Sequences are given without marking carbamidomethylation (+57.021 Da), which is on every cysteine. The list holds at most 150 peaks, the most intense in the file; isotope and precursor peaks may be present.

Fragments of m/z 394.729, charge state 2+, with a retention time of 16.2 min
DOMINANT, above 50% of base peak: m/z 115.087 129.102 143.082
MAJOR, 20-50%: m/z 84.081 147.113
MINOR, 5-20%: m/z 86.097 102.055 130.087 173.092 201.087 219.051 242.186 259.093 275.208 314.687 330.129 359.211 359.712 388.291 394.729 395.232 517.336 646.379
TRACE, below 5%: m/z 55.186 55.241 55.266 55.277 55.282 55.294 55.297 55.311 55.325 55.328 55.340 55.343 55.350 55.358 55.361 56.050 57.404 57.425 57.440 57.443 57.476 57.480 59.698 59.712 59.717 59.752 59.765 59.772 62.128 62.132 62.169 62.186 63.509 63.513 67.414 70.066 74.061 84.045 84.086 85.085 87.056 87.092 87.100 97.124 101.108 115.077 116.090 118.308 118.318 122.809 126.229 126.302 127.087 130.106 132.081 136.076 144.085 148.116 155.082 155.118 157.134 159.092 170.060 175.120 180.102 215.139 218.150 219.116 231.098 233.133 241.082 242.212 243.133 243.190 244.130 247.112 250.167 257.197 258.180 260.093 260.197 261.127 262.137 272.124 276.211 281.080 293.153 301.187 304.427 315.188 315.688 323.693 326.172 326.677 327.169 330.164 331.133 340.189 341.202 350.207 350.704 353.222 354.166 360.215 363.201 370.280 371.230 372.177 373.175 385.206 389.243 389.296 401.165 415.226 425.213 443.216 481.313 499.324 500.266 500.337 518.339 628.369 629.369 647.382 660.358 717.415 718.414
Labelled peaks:
84.045 Imm-E-H2O
84.081 Imm-K-NH3
85.085 Imm-K-NH3 isotope
86.097 Imm-L/I
87.100 Imm-L/I isotope
101.108 Imm-K
102.055 Imm-E
115.087 a2+
116.090 a2+ isotope
129.102 y1-H2O+
130.087 y1-NH3+
130.106 y1-H2O+ isotope
143.082 b2+
144.085 b2+ isotope
147.113 y1+
148.116 y1+ isotope
173.092 int. AE-CO
201.087 int. AE
215.139 int. EL-CO
231.098 int. EE-CO
241.082 int. EE-H2O
242.186 int. LK
243.133 int. EL
243.190 int. LK isotope
244.130 a3+
250.167 y4-H2O++
257.197 y2-H2O+
258.180 y2-NH3+
259.093 int. EE
260.093 int. EE isotope
272.124 b3+
275.208 y2+
276.211 y2+ isotope
314.687 y5-H2O++
315.188 y5-H2O++ isotope
315.688 y5-H2O++ 2nd isotope
323.693 y5++
330.129 int. AEE
331.133 int. AEE isotope
350.207 y6-H2O++
354.166 int. EEL-H2O
359.211 y6++
359.712 y6++ isotope
360.215 y6++ 2nd isotope
370.280 y3-H2O+
371.230 int. ELK
372.177 int. EEL
373.175 a4+
388.291 y3+
389.296 y3+ isotope
394.729 parent++
395.232 parent++ isotope
401.165 b4+
443.216 int. AEEL
499.324 y4-H2O+
517.336 y4+
518.339 y4+ isotope
628.369 y5-H2O+
629.369 y5-H2O+ isotope
646.379 y5+
647.382 y5+ isotope
717.415 y6+
718.414 y6+ isotope
ID: AAEELKK
Probability: 0.99
Alternative assignments: none close
PTMs: none
Chemical formula: C34H61N9O12
Explained intensity: 86%
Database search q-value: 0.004
Order not fixed by the main ion series: none

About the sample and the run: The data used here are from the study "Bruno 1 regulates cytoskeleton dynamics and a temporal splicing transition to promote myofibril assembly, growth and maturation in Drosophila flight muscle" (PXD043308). Taxon: Drosophila melanogaster. Recorded for this sample: material: flight muscle. The protease used was trypsin. The fragmentation method was HCD, and the measurements were made on Q Exactive HF.